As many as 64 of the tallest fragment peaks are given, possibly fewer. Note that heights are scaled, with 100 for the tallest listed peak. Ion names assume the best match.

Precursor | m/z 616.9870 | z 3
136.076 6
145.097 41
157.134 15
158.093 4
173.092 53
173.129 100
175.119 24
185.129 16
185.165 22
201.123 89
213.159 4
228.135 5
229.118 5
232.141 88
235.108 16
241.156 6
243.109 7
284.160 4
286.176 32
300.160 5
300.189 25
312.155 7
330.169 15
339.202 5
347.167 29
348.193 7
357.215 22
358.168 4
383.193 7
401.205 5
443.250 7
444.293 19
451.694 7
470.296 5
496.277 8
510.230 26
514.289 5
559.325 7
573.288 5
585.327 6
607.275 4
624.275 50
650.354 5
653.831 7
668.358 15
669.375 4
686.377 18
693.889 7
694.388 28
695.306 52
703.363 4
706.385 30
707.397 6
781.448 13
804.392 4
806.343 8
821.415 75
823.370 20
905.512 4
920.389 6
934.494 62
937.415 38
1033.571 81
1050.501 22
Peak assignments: 136.076 [imm. Y] | 145.097 [a2] | 157.134 [int. AI-28] | 158.093 [y1-17] | 173.092 [b2] | 175.119 [y1] | 185.129 [int. AI] | 201.123 [int. LD-28] | 228.135 [int. LN] | 229.118 [int. LD] | 232.141 [y2] | 243.109 [int. NQ] | 286.176 [b3] | 312.155 [int. LDT-18] | 330.169 [int. LDT] | 339.202 [b4-18] | 347.167 [y3] | 357.215 [b4] | 401.205 [int. ALDT] | 443.250 [int. LDTI] | 470.296 [b5] | 510.230 [y4] | 585.327 [b6] | 624.275 [y5] | 668.358 [b7-18] | 686.377 [b7] | 695.306 [y6] | 781.448 [b8-18] | 806.343 [y7-17] | 823.370 [y7] | 920.389 [y8-17] | 937.415 [y8] | 1050.501 [y9]
Putative peptide: TAIALDTILNQANYN[Deamidated]GR
Certainty: 0.99
Molecular formula: C79H129N23O28 | Error: +0.8 ppm | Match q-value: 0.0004 | Organism: Paracoccus denitrificans

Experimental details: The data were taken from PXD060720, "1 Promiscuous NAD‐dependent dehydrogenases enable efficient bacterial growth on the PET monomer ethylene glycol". Origin (species): Paracoccus denitrificans SD1. Recorded for this sample: material: cells. Proteins were proteolysed with trypsin. The instrument was Orbitrap Exploris 480, and the fragmentation method was HCD.